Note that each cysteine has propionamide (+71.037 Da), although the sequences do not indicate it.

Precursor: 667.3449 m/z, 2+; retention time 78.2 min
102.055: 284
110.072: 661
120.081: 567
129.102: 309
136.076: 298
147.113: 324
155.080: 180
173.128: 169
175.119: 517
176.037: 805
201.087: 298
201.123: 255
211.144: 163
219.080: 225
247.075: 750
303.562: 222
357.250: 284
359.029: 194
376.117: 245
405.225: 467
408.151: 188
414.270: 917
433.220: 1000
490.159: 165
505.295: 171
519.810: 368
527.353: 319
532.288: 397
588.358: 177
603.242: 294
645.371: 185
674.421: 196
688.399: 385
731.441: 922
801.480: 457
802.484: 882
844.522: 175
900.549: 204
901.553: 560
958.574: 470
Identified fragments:
147.11,y1
357.25,y3
414.27,y4
527.35,y5
674.42,y6
731.44,y7
844.52,y8
958.57,y9
176.04,b1
247.08,b2
376.12,b3
490.16,b4
603.24,b5
129.10,y1-H2O
219.08,a2
155.08,internal GP
201.09,internal AE
211.14,internal PL
102.06,immonium E
120.08,immonium F
Best match: [Formyl]-M[Oxidation]AENLGFLGPLK (confidence 0.90)
Modifications: formylation on the N-terminus and oxidation on M1 | Elemental formula: C60H96N14O18S | Calculated monoisotopic mass: 1332.6748 Da | Explained intensity: 50% | Cleavages seen: 10 of 11 | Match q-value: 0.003 | Residues the ladder does not order: P10-L11

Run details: organism=Bos taurus. Digestion was done with trypsin. The measurements were made on Q Exactive HF.